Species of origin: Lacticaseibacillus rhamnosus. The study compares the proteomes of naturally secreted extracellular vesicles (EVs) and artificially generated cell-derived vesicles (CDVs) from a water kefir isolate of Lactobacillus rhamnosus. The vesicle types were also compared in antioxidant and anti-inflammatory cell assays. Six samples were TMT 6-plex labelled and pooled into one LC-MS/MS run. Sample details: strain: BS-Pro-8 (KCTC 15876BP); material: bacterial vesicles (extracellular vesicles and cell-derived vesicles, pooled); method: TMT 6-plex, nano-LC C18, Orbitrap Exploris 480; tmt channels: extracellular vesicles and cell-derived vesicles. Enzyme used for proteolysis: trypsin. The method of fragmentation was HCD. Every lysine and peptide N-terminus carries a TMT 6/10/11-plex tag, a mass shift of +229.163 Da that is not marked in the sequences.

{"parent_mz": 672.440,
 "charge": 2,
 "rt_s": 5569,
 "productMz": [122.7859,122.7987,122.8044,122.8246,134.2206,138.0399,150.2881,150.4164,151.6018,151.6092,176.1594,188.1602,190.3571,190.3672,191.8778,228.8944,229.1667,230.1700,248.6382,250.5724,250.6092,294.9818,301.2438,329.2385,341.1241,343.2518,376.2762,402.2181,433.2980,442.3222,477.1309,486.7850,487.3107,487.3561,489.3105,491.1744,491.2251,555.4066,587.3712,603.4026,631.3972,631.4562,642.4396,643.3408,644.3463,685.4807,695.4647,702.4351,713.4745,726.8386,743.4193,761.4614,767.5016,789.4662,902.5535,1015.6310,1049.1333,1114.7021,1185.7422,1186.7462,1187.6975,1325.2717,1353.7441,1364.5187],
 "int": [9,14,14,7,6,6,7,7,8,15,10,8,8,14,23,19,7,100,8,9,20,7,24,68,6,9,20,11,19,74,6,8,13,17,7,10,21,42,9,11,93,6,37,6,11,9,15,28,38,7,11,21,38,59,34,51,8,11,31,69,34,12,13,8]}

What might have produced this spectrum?
VLIGVAEGK
ID confidence: 0.95

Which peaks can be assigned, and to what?
230.1700,cleaved tag
301.2438,a1
329.2385,b1
376.2762,y1
433.2980,y2
442.3222,b2
555.4066,b3
789.4662,y6
902.5535,y7
1015.6310,y8